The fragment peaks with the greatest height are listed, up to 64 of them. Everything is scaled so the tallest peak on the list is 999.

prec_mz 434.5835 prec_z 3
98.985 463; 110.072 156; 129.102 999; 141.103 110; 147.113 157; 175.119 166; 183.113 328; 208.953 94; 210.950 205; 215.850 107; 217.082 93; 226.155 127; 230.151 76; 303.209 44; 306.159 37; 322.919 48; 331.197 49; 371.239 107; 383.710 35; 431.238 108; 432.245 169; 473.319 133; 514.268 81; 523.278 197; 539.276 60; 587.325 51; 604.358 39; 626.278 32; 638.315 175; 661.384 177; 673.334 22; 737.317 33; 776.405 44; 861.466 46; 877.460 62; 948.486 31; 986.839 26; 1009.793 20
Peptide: KKPATDGMAVRK (prob. 0.99)
Modifications: none
Chemical formula: C55H100N18O16S
Explained intensity: 47%
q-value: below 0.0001
Protein: Histone deacetylase complex subunit SAP130 (Sap130, Q8BIH0)
Species: Mus musculus
Precursor neutral mass: 1300.729 Da
Order not shown by the fragments: A9-V10
Peak annotations: 129.102 b2++, 147.113 y1, 217.082 internal-TD, 226.155 internal-KP, 303.209 y2, 331.197 y6++, 473.319 y4, 514.268 y10-H2O++, 523.278 y10++, 587.325 y11++, 604.358 y5, 661.384 y6, 776.405 y7, 877.460 y8, 948.486 y9

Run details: The sample material stems from Mus musculus. The study asks how the Xist-binding protein SPEN mediates gene silencing during X-chromosome loss of activity in mouse embryos and embryonic stem cells. Proteomics after GFP-trap pull-down from nuclear extracts was used to identify protein partners of SPEN's SPOC domain. Experimental condition: material: nuclear extract; extract: GFP-trap immunoprecipitate. The peptides result from digestion with trypsin. Fragmentation by HCD; spectra measured on Q Exactive HF-X.